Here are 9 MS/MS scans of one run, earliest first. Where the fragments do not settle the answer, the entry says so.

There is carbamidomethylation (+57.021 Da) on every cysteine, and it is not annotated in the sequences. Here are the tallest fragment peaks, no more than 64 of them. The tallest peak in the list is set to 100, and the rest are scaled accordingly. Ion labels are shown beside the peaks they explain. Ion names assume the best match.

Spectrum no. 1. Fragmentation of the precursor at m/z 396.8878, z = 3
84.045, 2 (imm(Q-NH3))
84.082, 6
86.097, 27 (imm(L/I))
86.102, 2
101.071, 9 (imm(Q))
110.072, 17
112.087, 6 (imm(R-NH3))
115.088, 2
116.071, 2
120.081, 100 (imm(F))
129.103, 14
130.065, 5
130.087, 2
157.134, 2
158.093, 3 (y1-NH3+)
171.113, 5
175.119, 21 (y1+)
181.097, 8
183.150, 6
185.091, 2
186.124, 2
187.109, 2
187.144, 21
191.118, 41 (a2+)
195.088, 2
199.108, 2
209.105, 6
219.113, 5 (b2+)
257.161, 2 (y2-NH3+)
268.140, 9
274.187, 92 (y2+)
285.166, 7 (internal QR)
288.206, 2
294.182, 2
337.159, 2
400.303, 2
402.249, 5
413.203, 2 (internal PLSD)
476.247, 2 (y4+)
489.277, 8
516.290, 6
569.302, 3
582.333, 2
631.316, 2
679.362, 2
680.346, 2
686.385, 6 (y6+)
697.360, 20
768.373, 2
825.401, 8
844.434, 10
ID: AFQRPLSDVR, very strong
Theoretical neutral mass: 1187.6411 Da; Explained intensity: 63%; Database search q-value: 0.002

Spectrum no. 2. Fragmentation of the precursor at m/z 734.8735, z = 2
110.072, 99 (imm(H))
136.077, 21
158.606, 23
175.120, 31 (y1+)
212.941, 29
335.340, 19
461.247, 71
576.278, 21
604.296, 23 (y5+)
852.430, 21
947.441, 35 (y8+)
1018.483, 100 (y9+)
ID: LTVHALDDAETQR, strong
Theoretical neutral mass: 1467.7318 Da; Explained intensity: 58%; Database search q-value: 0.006

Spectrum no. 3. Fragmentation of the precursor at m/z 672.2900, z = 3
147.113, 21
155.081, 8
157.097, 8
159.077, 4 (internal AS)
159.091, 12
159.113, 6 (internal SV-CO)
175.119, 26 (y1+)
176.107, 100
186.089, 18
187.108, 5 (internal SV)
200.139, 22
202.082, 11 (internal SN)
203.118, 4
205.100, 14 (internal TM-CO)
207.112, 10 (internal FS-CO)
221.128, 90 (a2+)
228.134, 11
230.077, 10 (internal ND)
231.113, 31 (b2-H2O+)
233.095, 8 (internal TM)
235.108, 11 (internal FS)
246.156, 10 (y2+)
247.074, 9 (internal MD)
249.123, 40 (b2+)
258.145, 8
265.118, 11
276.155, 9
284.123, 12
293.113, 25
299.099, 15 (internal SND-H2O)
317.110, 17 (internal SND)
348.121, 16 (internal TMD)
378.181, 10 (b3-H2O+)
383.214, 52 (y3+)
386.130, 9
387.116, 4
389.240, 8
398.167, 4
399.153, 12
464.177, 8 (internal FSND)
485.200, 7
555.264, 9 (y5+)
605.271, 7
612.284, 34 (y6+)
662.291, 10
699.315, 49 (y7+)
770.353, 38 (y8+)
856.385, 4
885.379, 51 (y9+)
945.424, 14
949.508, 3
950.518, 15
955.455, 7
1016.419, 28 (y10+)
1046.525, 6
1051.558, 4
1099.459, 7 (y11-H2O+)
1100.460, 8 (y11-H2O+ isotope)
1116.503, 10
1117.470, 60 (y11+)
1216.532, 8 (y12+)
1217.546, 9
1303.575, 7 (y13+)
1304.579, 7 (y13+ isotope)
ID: FTFSNDSVTMDASGGDHAR, very strong
Theoretical neutral mass: 2013.8487 Da; Explained intensity: 64%; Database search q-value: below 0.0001

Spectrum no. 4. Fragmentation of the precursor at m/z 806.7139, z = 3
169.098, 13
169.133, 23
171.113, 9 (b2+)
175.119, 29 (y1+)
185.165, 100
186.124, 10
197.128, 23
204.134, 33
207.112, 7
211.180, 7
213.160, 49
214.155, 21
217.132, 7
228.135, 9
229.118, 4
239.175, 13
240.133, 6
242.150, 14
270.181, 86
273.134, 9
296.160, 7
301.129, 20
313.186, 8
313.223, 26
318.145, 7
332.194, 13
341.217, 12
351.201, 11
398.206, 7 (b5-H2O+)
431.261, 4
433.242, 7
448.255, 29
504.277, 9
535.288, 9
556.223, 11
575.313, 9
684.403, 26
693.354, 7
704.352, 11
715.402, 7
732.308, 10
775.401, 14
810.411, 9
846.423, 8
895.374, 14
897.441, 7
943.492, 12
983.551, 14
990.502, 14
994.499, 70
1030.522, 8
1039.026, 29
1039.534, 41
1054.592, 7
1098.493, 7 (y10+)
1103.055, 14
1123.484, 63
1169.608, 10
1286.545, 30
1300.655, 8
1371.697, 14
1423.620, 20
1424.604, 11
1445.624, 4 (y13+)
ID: IGTGSPVFTIAEM[Oxidation]SGNHNGDLER, weak

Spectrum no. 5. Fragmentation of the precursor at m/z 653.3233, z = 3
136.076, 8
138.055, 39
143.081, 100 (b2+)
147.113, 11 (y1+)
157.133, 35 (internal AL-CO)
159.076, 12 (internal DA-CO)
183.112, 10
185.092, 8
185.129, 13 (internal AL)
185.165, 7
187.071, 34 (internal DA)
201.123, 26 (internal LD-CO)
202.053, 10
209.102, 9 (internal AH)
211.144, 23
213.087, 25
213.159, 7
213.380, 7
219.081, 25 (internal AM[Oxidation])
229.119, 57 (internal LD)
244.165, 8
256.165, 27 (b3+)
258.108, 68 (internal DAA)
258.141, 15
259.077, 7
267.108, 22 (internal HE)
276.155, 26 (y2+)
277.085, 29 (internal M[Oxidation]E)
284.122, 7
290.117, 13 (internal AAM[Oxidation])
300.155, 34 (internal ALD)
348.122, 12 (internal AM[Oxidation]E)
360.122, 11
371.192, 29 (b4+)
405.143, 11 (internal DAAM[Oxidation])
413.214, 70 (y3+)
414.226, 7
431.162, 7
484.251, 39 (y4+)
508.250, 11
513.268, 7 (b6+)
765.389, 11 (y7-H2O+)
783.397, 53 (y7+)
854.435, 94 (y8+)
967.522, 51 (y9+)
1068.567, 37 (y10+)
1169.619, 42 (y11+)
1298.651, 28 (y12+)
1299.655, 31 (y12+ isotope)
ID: AALDAAM[Oxidation]ETTLAEGLAHEK, very strong
Theoretical neutral mass: 1956.9463 Da; Explained intensity: 83%; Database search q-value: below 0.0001

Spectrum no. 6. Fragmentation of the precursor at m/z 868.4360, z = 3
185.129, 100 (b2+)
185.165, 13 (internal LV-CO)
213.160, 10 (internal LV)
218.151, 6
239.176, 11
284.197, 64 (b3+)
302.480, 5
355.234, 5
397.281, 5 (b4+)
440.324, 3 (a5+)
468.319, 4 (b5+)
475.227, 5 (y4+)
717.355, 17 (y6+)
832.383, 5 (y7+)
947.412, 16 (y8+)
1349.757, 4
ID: ALVLAFNKWDRLNDDDLENADR, strong
Theoretical neutral mass: 2602.2776 Da; Explained intensity: 89%; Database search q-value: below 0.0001

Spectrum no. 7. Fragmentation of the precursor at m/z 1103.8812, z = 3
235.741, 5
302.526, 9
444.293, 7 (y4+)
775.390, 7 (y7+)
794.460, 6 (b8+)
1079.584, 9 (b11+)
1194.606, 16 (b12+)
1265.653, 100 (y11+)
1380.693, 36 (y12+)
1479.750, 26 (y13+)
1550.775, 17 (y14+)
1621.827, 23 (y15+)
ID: EAGARPVLAVDDHEDLAAVDPFFVDTDVLGR, strong
Theoretical neutral mass: 3308.6313 Da; Explained intensity: 95%; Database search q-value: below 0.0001

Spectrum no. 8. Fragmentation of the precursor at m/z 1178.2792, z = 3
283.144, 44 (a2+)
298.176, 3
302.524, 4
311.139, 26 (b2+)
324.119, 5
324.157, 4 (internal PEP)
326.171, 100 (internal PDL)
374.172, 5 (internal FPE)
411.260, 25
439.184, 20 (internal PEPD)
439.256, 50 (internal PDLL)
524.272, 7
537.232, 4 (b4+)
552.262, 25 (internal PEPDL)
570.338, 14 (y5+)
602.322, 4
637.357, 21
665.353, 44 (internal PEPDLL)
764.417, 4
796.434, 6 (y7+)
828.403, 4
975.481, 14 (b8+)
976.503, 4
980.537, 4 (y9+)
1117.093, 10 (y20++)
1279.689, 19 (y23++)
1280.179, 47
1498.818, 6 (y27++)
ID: YFPEPDLLPVEPSAELVEELREALPEQPVAR, weak

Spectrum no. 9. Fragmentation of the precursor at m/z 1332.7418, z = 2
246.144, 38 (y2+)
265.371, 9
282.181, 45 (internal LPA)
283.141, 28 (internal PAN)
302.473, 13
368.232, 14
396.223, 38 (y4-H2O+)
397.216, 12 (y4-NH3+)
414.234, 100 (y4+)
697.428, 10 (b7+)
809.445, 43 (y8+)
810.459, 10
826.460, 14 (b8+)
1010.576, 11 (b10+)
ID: VALTALQELAADLYAGGVVPANLPALN, weak

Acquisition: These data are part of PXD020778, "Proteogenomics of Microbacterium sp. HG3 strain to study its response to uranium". Species sampled: Microbacterium sp. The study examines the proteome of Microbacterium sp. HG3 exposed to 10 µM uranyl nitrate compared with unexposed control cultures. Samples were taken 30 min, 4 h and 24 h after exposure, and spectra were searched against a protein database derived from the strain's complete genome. The sample: strain: HG3. The protease here was trypsin. Instrument for these spectra: Q Exactive HF.